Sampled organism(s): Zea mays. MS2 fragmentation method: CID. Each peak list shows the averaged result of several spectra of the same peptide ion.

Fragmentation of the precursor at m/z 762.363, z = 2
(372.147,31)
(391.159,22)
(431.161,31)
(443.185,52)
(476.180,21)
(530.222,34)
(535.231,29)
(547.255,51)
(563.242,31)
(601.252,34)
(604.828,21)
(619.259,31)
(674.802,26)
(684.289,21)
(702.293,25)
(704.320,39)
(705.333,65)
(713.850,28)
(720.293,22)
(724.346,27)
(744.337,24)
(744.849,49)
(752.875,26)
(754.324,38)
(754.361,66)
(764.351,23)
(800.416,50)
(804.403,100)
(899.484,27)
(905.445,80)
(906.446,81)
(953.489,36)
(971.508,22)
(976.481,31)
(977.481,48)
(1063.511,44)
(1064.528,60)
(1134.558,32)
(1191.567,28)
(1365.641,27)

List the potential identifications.
SASSGASATVASVDDAK
Certainty: confident, 99%
Alternative assignments: -

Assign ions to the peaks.
y8 at 804.403; y9 M+1 at 906.446; y9 at 905.445; y7 at 705.333; b6-18 at 443.185; y5 at 547.255; y11 at 1063.511; b7-18 at 530.222; b8-18 at 601.252; y12 at 1134.558; y4-17 at 431.161; b8 at 619.259; y10 at 976.481; b5-18 at 372.147; b14 at 1191.567; y15 at 1365.641; y15-17(2+) at 674.802; b9-18 at 702.293; b9 at 720.293

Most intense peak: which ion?
The annotation at m/z 804.403 is y8, which stands for the last 8 residues (VASVDDAK), charge 1+.

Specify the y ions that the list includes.
y5, y7, y8, y9, y10, y11, y12 and y15.

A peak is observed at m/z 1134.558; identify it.
m/z 1134.558 represents y12, namely the last 12 residues (ASATVASVDDAK), charge 1+.

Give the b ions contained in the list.
b8, b9 and b14.